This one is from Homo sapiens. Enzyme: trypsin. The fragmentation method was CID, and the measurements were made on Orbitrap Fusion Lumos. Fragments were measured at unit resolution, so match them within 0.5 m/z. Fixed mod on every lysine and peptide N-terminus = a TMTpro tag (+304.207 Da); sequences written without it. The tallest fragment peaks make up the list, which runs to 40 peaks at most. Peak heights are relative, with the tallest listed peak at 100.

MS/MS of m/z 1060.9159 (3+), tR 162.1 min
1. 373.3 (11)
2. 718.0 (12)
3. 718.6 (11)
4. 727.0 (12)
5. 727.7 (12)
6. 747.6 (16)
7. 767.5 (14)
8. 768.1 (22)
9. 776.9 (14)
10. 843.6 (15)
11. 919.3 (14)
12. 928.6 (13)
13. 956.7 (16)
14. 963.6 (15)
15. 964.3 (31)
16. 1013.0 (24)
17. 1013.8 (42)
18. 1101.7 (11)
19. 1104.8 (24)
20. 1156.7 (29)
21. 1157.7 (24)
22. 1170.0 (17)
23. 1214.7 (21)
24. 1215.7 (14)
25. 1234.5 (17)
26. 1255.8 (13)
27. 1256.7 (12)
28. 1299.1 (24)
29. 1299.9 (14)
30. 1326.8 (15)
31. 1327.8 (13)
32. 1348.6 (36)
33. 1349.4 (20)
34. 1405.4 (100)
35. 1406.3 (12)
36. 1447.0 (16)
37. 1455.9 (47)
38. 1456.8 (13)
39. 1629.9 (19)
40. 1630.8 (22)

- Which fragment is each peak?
  y3+ at 373.3, y7+ at 843.6, y8+ at 956.7, y10+ at 1156.7, y11+ at 1255.8, y12+ at 1326.8, y13+ at 1455.9, y15+ at 1629.9, b4+ at 747.6, b7+ at 1101.7, b8+ at 1214.7, b10++ at 727.0, b11++ at 776.9, b15++ at 963.6, b16++ at 1013.0, b19++ at 1170.0, b20++ at 1234.5, b21++ at 1299.1, b22++ at 1348.6, b14-H2O++ at 919.3, y10+ M+1 at 1157.7, b8+ M+1 at 1215.7, y11+ M+1 at 1256.7, y12+ M+1 at 1327.8, y13+ M+1 at 1456.8, y15+ M+1 at 1630.8

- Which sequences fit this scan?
  VLETPQEIHTVSSEAVSLLEEVITPR
Estimated confidence: 99%
Other candidates: none in contention

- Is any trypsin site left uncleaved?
  No missed cleavages.

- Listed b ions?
  b4, b7, b8, b10, b11, b15, b16, b19, b20, b21 and b22.

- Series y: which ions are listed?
  y3, y7, y8, y10, y11, y12, y13 and y15.

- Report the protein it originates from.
  RNA cytidine acetyltransferase (NAT10, Q9H0A0), residues 663 to 688.